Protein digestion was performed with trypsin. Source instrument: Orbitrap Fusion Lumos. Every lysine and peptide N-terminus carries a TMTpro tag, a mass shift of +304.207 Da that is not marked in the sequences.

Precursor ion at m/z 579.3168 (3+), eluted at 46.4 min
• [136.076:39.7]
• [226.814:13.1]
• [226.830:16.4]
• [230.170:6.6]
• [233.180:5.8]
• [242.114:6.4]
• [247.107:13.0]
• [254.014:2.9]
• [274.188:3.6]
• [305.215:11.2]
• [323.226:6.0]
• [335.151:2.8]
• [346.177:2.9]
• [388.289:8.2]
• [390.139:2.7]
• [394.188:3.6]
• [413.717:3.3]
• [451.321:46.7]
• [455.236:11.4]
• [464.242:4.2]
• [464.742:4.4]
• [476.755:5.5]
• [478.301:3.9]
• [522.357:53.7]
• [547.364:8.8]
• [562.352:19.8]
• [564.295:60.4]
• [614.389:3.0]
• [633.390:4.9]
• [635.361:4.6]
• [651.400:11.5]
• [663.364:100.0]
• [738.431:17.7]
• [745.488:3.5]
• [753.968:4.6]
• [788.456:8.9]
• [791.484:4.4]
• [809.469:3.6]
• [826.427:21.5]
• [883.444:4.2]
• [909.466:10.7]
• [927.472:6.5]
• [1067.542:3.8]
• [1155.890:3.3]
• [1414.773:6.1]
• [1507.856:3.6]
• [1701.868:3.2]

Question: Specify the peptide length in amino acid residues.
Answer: Length: 11 residues.

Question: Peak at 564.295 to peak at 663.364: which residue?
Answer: Peak-to-peak difference 99.069; matches valine (V), residue mass 99.068.

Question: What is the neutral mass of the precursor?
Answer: The neutral mass is 1734.929 Da, from (m/z − 1.00728) × 3.

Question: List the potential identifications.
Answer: SGDVYTASEAK
Est. probability: 99%
Alternative assignments: nothing close

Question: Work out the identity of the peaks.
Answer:
136.076  immonium Y
305.215  cleaved tag
451.321  y1
522.357  y2
564.295  b3
633.390  y3-18
651.400  y3
663.364  b4
738.431  y4
809.469  y5
826.427  b5
909.466  b6-18
927.472  b6
1067.542  b8-18

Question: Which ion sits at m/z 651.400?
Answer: The peak at m/z 651.400 is the ion y3, which here means the last 3 residues (EAK), charge 1+.

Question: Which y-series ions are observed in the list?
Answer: y1, y2, y3, y4 and y5.